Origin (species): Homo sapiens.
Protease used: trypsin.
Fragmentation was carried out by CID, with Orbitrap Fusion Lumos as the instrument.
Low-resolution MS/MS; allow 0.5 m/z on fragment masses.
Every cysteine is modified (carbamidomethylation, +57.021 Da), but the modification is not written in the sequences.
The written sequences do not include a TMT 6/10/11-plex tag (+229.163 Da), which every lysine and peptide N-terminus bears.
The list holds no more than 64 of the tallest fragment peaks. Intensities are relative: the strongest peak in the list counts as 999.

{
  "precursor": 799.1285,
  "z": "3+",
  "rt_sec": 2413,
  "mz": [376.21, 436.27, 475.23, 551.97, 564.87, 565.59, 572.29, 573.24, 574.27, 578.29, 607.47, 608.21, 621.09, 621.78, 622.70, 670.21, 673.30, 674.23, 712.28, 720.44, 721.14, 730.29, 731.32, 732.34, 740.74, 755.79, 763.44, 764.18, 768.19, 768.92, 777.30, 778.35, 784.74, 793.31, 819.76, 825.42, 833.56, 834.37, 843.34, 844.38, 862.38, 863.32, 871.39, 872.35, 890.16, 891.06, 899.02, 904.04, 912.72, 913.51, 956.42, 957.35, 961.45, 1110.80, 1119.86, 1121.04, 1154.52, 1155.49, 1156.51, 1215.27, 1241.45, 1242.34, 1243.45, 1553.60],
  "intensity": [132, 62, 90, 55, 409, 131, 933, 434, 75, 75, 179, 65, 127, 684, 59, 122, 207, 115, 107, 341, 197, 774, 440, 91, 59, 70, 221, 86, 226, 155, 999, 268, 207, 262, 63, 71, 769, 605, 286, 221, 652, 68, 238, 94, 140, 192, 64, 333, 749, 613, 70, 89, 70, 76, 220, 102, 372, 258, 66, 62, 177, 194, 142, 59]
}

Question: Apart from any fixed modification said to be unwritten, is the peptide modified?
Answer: Modifications to report: none.

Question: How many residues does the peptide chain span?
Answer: It contains 17 residues.

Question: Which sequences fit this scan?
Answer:
1. DRCPLPCIPTLIGTPVK, 99%

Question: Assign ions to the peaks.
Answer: 777.30 b11^2, 572.29 y3, 730.29 y5, 833.56 b12^2, 912.72 b14^2, 621.78 b8^2, 862.38 b13^2, 731.32 y5 iso1, 573.24 y3 iso1, 564.87 b7^2, 1154.52 y9, 720.44 b10^2, 843.34 y6, 793.31 p-18^3, 1155.49 y9 iso1, 871.39 b5, 763.44 y12^2, 673.30 y4, 1241.45 b8, 376.21 y1, 670.21 b9^2, 674.23 y4 iso1, 712.28 y5-18, 872.35 b5 iso1, 475.23 y2, 578.29 y9^2, 825.42 y6-18, 961.45 b15^2, 956.42 y7, 819.76 y13^2, 436.27 b5^2

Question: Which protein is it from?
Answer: Rac GTPase-activating protein 1 (RACGAP1, Q9H0H5), residues 329 to 345.